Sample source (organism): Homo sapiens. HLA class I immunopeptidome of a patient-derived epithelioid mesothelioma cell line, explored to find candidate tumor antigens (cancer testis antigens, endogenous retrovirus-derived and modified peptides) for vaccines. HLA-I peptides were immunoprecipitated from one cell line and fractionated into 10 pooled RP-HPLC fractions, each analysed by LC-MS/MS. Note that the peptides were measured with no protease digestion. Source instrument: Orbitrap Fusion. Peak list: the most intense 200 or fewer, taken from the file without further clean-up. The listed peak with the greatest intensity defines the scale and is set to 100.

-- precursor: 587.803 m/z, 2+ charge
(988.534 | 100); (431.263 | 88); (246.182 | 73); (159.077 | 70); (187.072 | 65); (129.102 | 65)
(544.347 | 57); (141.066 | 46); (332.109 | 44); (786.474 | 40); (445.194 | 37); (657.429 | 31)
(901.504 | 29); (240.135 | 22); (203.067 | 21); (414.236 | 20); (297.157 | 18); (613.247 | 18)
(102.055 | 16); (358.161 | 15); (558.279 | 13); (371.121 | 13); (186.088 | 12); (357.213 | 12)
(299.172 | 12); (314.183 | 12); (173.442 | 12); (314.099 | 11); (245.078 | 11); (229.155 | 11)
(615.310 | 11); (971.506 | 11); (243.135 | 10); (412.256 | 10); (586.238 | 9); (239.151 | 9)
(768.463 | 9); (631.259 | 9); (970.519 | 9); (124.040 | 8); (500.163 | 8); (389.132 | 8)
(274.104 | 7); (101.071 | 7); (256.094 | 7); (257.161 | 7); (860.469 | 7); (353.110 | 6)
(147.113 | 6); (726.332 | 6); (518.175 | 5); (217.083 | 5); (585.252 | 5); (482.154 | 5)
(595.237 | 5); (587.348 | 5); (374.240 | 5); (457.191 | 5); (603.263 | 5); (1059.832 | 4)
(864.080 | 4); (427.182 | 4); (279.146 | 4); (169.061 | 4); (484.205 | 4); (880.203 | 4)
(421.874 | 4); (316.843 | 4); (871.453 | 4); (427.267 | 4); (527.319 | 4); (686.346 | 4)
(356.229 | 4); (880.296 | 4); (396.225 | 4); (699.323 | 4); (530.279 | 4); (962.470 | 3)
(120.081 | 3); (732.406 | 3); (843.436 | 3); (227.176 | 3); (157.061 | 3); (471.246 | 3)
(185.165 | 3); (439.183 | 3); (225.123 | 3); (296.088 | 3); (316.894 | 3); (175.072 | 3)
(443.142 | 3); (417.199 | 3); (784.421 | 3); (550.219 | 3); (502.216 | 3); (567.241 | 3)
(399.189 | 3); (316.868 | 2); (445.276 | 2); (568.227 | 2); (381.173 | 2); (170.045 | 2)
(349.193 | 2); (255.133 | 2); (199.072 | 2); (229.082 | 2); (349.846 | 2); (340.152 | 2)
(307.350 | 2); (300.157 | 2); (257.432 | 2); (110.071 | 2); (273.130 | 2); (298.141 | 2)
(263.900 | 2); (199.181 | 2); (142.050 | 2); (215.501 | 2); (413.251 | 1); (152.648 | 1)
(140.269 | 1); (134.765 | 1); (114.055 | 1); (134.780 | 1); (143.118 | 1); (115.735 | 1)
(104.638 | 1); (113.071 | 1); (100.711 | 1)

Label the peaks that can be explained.
y2+ (246.182) | y3+ (374.240) | y4+ (431.263) | y5+ (544.347) | y6+ (657.429) | y7+ (786.474) | y8+ (901.504) | y9+ (988.534) | b2+ (187.072) | b3+ (274.104) | b4+ (389.132) | b5+ (518.175) | b6+ (631.259) | y2-NH3+ (229.155) | y3-H2O+ (356.229) | y3-NH3+ (357.213) | y4-H2O+ (413.251) | y4-NH3+ (414.236) | y5-NH3+ (527.319) | y7-H2O+ (768.463) | y9-H2O+ (970.519) | y9-NH3+ (971.506) | b2-H2O+ (169.061) | b3-H2O+ (256.094) | b4-H2O+ (371.121) | b5-H2O+ (500.163) | b6-H2O+ (613.247) | b7-H2O+ (726.332) | a2+ (159.077) | a6+ (603.263) | internal SD-CO (175.072) | internal GQ (186.088) | internal ES-H2O (199.072) | internal LI-CO (199.181) | internal SD (203.067) | internal ES (217.083) | internal EL-H2O (225.123) | internal LI (227.176) | internal EL (243.135) | internal DE (245.078) | internal QK (257.161) | internal IGQ (299.172) | internal ESD-H2O (314.099) | internal GQK (314.183) | internal ESD (332.109) | internal DEL-H2O (340.152) | internal DEL (358.161) | internal LIGQ (412.256) | internal IGQK (427.267) | internal SDEL (445.194) | internal DELI (471.246) | imm(Q) (101.071) | imm(E) (102.055)

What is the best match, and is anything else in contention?
GESDELIGQKV
Conf.: high
Other contenders: -